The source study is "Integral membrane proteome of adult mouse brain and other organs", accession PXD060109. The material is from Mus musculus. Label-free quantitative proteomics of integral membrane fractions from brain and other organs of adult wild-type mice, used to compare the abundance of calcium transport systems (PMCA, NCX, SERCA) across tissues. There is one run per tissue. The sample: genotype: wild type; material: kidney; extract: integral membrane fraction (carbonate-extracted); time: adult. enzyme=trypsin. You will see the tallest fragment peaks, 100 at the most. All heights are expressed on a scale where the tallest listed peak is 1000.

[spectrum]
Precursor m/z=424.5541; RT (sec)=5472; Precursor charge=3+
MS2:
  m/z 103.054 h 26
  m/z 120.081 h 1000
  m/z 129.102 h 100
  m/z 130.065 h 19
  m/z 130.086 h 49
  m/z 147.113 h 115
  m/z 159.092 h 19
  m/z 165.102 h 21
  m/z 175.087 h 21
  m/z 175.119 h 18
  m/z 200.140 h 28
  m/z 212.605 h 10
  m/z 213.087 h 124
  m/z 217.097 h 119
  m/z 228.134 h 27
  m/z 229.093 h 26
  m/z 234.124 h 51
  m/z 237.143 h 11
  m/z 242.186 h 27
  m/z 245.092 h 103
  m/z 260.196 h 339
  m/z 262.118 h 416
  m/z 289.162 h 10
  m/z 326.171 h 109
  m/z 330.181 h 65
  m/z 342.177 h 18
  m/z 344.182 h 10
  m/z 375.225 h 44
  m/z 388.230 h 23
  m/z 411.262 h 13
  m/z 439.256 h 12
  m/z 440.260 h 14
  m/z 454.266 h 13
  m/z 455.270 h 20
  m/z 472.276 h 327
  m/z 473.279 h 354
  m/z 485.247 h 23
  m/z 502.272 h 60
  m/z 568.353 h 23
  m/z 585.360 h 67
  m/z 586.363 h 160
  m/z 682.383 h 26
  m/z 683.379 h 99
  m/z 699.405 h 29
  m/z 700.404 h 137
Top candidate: NNIEWLNVNR
Confidence: highly likely
Mods: none | Calculated mass: 1270.6418 Da | Error: -1.1 ppm | Bonds covered: 6 of 9 | Order not shown by the fragments: E4-L6
Peak identities: 175.119 = y1, 289.162 = y2, 388.230 = y3, 502.272 = y4, 229.093 = b2, 342.177 = b3, 485.247 = y4-NH3, 159.092 = imm. W